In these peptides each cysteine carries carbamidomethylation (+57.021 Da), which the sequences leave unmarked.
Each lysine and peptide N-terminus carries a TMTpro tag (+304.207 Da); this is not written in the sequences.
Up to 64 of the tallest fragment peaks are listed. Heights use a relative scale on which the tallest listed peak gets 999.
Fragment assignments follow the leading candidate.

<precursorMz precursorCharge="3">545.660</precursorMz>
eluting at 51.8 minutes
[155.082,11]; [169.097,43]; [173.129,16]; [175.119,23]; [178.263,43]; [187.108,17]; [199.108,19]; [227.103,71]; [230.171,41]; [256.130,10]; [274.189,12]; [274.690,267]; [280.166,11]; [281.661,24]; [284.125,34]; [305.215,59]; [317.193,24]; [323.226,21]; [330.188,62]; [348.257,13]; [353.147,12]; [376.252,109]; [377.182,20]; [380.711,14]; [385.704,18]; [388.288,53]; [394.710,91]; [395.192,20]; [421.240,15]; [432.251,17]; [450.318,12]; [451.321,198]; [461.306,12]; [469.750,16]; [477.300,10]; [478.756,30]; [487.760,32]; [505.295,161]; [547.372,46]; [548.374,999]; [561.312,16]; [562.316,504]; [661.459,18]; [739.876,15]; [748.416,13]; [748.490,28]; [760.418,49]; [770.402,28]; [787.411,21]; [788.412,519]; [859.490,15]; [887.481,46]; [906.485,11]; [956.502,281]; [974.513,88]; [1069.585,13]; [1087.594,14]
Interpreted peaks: 548.374 is y2+; 788.412 is b5+; 562.316 is b3+; 956.502 is b7-H2O+; 274.690 is y2++; 451.321 is y1+; 505.295 is b2+; 376.252 is b1+; 974.513 is b7+; 227.103 is int PE; 305.215 is cleaved tag; 760.418 is a5+; 887.481 is b6+; 169.097 is int VS-H2O; 284.125 is int EGP; 748.490 is y4+; 770.402 is b5-H2O+; 199.108 is int PE-CO; 661.459 is y3+; 187.108 is int VS; 859.490 is a6+; 1087.594 is b8+; 348.257 is a1+; 1069.585 is b8-H2O+; 155.082 is int GP; 477.300 is a2+
Suggested sequence: AEGPEVSLPK
Match confidence: 99%
Modified residues: only the fixed ones
Elemental formula: C61[13C]14H125N13[15N]4O22
Calculated monoisotopic mass: 1633.9536 Da
Explained intensity: 82%
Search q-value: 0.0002
Source protein: AHNAK nucleoprotein (Ahnak, E9Q616)
Location: 1268-1277
Species: Mus musculus

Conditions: Organism(s): Mus musculus. The enzyme used for digestion was trypsin. Fragmentation was carried out by HCD, with Orbitrap Fusion Lumos as the instrument.